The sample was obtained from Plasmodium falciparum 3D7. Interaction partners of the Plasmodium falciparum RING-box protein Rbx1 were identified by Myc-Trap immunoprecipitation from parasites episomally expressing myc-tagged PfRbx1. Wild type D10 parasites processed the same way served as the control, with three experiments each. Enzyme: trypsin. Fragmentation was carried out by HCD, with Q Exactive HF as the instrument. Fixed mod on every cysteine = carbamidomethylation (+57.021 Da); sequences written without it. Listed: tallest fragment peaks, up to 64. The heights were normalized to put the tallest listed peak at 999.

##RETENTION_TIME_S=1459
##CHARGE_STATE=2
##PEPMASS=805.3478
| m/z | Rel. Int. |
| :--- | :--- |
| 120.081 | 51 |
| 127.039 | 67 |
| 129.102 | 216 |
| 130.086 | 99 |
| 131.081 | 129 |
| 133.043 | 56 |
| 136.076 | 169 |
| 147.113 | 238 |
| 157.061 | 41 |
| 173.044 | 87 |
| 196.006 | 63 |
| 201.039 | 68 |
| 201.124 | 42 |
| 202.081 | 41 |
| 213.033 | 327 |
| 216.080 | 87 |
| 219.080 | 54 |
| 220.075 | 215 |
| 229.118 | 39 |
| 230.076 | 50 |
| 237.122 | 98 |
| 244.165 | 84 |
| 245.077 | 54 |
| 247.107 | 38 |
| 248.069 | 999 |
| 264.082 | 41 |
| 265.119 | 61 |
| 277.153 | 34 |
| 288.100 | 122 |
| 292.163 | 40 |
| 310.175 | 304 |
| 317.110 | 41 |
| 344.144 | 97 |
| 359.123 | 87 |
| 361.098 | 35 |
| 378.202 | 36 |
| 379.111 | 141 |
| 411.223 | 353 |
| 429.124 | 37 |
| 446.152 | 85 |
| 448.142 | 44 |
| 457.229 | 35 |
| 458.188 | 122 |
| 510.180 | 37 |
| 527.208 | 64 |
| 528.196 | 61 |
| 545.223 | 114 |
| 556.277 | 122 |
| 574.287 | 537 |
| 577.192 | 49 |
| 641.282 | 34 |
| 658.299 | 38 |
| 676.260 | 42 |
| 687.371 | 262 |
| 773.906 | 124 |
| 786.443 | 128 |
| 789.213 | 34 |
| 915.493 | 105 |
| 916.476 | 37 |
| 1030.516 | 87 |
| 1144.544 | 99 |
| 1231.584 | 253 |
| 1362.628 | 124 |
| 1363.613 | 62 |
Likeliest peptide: SCMSNDEVIYTYK
Match confidence: 99%
Close rivals: none in contention
Modified residues: only the fixed ones
Formula: C68H104N16O25S2
Theoretical neutral mass: 1608.6800 Da
Precursor mass error: +0.7 ppm
Cleavages seen: 11 of 12
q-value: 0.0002
Protein match: Protein transport protein SEC16, putative (PF3D7_1119900, Q8IIG8)
Residues: 1231-1243
Precursor neutral mass: 1608.681 Da
Order not shown by the fragments: S1-C2
Marked peaks: 147.11 (y1), 310.18 (y2), 411.22 (y3), 574.29 (y4), 687.37 (y5), 786.44 (y6), 915.49 (y7), 1030.52 (y8), 1144.54 (y9), 1231.58 (y10), 1362.63 (y11), 248.07 (b2), 379.11 (b3), 129.10 (y1-18), 130.09 (y1-17), 292.16 (y2-18), 556.28 (y4-18), 361.10 (b3-18), 220.08 (a2), 201.12 (int EV-28), 202.08 (int SN), 219.08 (int MS), 229.12 (int EV), 230.08 (int ND), 237.12 (int YT-28), 245.08 (int DE), 247.11 (int YT-18), 265.12 (int YT), 277.15 (int IY), 317.11 (int SND), 344.14 (int DEV), 359.12 (int NDE), 378.20 (int IYT), 446.15 (int SNDE), 457.23 (int DEVI), 458.19 (int NDEV), 133.04 (Imm-C(cam)), 136.08 (Imm-Y)